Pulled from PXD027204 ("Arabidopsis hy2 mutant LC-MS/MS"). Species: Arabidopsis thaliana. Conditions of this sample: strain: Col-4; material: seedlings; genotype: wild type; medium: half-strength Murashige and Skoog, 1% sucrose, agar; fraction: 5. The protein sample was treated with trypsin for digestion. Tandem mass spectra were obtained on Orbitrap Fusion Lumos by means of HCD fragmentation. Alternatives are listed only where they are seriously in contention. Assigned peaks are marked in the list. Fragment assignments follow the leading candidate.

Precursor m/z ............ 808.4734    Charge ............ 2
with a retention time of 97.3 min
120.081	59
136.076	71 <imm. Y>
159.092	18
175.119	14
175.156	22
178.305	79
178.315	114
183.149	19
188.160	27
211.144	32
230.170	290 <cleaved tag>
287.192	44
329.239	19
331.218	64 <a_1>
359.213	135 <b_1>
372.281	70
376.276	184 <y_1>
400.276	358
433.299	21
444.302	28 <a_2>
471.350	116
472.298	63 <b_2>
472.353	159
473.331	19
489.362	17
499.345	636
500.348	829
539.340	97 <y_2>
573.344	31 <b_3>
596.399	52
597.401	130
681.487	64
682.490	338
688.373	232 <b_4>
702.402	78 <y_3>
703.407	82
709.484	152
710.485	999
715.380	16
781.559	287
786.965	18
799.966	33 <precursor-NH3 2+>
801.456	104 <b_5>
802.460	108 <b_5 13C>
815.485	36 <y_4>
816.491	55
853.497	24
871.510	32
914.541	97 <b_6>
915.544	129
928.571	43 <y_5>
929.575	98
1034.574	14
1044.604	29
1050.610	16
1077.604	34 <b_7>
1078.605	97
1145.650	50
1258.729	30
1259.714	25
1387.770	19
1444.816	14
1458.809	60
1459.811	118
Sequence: (tmt)-ELTDLLYYK(tmt) (very strong)
Chemical formula: C71[13C]8H124N12[15N]2O21
Precursor error: +3.0 ppm
Matched intensity: 24%
Cleavages seen: 8 of 8
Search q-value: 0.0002
Measured neutral mass: 1614.932 Da
Residues the ladder does not order: none